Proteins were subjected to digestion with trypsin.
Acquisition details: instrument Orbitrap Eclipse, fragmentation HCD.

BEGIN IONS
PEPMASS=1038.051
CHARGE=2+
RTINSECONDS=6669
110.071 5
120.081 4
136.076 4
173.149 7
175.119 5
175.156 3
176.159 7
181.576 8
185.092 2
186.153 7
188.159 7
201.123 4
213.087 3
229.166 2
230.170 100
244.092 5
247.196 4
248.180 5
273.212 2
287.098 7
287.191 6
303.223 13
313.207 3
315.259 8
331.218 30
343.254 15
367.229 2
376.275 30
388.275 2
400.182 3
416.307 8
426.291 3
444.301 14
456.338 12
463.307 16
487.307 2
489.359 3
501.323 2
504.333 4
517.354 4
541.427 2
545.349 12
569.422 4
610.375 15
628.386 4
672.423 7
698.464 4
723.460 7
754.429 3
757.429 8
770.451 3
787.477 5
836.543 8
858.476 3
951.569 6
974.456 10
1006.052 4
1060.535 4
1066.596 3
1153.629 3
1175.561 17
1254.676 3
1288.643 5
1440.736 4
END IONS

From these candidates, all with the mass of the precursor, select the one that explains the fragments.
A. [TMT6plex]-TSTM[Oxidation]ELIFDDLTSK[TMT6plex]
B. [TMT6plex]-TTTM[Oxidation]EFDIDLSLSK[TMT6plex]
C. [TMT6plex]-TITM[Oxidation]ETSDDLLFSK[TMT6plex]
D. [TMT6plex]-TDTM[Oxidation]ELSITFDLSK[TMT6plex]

It's C: [TMT6plex]-TITM[Oxidation]ETSDDLLFSK[TMT6plex]. b and y ions that find a matching peak: 3 for A, 3 for B, 12 for C and 3 for D.

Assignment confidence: firm
What each peak is:
120.081	immonium F
230.170	whole tag
303.223	a1
331.218	b1
376.275	y1
416.307	a2
426.291	b2-H2O
444.301	b2
463.307	y2
517.354	a3
545.349	b3
610.375	y3
628.386	b4-CH4SO
723.460	y4
757.429	b5-CH4SO
836.543	y5
858.476	b6-CH4SO
951.569	y6
1006.052	precursor-CH4SO++
1060.535	b8-CH4SO
1066.596	y7
1153.629	y8
1175.561	b9-CH4SO
1254.676	y9
1288.643	b10-CH4SO